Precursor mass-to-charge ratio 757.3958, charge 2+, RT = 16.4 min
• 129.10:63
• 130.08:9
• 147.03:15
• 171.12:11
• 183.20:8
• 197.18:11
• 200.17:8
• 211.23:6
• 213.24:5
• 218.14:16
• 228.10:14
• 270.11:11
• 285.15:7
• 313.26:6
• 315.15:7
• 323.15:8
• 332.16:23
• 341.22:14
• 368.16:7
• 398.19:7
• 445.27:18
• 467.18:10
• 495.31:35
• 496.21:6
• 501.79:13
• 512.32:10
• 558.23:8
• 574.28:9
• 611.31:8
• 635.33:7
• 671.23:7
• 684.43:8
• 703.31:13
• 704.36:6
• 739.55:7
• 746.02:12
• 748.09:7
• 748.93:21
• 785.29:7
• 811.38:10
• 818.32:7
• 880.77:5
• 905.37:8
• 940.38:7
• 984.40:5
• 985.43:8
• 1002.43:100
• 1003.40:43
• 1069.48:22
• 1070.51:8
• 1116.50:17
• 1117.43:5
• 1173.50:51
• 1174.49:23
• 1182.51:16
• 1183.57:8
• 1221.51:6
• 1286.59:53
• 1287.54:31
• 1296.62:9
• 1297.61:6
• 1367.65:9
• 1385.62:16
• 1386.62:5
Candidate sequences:
1. KVLGNPSN[Deamidated]EELNAK 0.99
Modified residues: deamidation on N8; Elemental formula: C64H108N18O24; Precursor mass error: -0.9 ppm; Bond coverage: 13 of 13; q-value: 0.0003; From protein: Myosin light chain 1/3, skeletal muscle isoform (MYL1, P05976); Location: 93-106; Residues whose order the peaks leave open: none
Marked peaks: {"1002.43": "y9", "129.10": "y1-H2O", "1286.59": "y12", "1173.50": "y11", "1003.40": "y9 iso1", "495.31": "b5-NH3", "1287.54": "y12 iso1", "1174.49": "y11 iso1", "332.16": "y3", "1069.48": "b10", "445.27": "y4", "1116.50": "y10", "1385.62": "y13", "218.14": "y2", "1182.51": "b11", "147.03": "y1", "341.22": "b3", "228.10": "b2", "501.79": "y9^2", "703.31": "y6", "512.32": "b5", "811.38": "b8", "1367.65": "b13", "1296.62": "b12", "574.28": "y5", "323.15": "b3-H2O", "684.43": "b13^2 or y13-H2O^2", "200.17": "a2", "985.43": "y9-NH3", "905.37": "y8", "1070.51": "b10 iso1", "1183.57": "b11 iso1", "940.38": "b9", "818.32": "y7", "398.19": "b4", "315.15": "y3-NH3", "496.21": "b5-NH3 iso1", "313.26": "a3", "1297.61": "b12 iso1", "704.36": "y6 iso1", "211.23": "b2-NH3", "984.40": "y9-H2O", "1386.62": "y13 iso1", "1117.43": "y10 iso1"}

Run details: Biological source: Homo sapiens. Sample conditions: material: skeletal muscle biopsy; clinical group: healthy (no neuromuscular disorder); extract: whole tissue protein lysate, tryptic digest. Proteolysis was carried out with trypsin. Fragment spectra were generated by HCD and measured on Orbitrap Fusion Lumos. Fragment m/z values are accurate only to about 0.5.